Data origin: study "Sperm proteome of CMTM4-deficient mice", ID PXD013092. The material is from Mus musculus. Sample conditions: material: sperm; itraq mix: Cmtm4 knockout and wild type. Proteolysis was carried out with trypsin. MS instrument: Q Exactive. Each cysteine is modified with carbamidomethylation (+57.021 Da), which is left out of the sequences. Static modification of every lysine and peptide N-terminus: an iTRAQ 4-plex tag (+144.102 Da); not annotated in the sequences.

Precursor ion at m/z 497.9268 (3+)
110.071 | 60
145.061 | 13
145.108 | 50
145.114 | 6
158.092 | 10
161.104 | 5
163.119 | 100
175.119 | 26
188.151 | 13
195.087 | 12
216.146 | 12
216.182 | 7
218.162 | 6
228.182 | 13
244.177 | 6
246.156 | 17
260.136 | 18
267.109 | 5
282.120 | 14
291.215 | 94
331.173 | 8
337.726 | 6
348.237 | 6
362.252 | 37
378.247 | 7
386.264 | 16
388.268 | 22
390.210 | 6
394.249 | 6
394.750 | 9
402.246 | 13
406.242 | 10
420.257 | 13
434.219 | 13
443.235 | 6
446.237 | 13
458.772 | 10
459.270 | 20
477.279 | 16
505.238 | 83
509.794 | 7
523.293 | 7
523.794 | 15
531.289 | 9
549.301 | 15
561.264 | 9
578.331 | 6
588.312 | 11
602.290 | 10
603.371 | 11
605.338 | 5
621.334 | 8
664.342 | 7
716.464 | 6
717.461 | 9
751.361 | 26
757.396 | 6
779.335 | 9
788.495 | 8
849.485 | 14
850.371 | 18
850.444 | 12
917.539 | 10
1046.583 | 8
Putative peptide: ASSDPPSTQDAK (confidence 90%)
Modified residues: only the fixed ones
Formula: C56[13C]6H102N16[15N]2O24
Monoisotopic mass: 1490.7456 Da
Precursor mass error: +8.7 ppm
Share of listed intensity explained: 34%
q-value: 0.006
Source protein: Calcium/calmodulin-dependent protein kinase type IV (Camk4, P08414)
Location: 351-362
Protein's organism: Mus musculus
Observed mass: 1490.759 Da
Residues the ladder does not order: P6-T8
Peak labels: 291.215 (y1); 362.252 (y2); 477.279 (y3); 605.338 (y4); 216.146 (b1); 390.210 (b3); 505.238 (b4); 602.290 (b5); 459.270 (y3-H2O); 588.312 (y4-NH3); 188.151 (a1); 145.108 (intact tag)